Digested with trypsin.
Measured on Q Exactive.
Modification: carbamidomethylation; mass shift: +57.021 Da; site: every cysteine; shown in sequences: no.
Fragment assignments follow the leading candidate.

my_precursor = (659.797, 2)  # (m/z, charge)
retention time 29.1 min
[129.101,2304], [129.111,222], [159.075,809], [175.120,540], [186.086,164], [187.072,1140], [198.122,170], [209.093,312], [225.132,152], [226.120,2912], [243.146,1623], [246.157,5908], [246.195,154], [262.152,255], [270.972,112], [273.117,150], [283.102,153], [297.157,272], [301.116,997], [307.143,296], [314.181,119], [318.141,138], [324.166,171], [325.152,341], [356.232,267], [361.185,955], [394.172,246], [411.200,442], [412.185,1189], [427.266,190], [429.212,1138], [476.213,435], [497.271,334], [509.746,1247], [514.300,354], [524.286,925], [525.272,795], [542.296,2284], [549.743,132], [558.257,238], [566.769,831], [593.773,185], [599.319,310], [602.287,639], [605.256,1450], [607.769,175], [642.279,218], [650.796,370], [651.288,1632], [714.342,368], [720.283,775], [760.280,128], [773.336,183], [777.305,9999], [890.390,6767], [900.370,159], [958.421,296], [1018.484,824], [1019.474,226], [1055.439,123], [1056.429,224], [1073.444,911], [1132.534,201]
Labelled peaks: 159.075 (a2), 175.120 (y1), 187.072 (b2), 243.146 (int. NK), 246.157 (y2), 273.117 (a3), 283.102 (b3-H2O), 301.116 (b3), 314.181 (int. ANK), 356.232 (int. NKI), 361.185 (y3), 411.200 (b4-H2O), 412.185 (b4-NH3), 427.266 (int. ANKI), 429.212 (b4), 476.213 (y4), 509.746 (y9++), 514.300 (a5), 524.286 (b5-H2O), 525.272 (b5-NH3), 542.296 (b5), 558.257 (y10-NH3++), 566.769 (y10++), 593.773 (y11-NH3++), 599.319 (b6), 602.287 (y11++), 605.256 (y5), 650.796 (parent-H2O++), 651.288 (parent-NH3++), 714.342 (b7), 720.283 (y6), 760.280 (y7-NH3), 777.305 (y7), 890.390 (y8), 958.421 (b9), 1018.484 (y9), 1055.439 (b10-H2O), 1073.444 (b10), 1132.534 (y10)
Possible identities: {"DANKIGDEDDAR": "confident, 99%"}
Modifications: none
Chemical formula: C51H83N17O24
Calculated mass: 1317.5797 Da
Matched intensity: 83%
Bond coverage: 11 of 11
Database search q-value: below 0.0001
Residues whose order the peaks leave open: none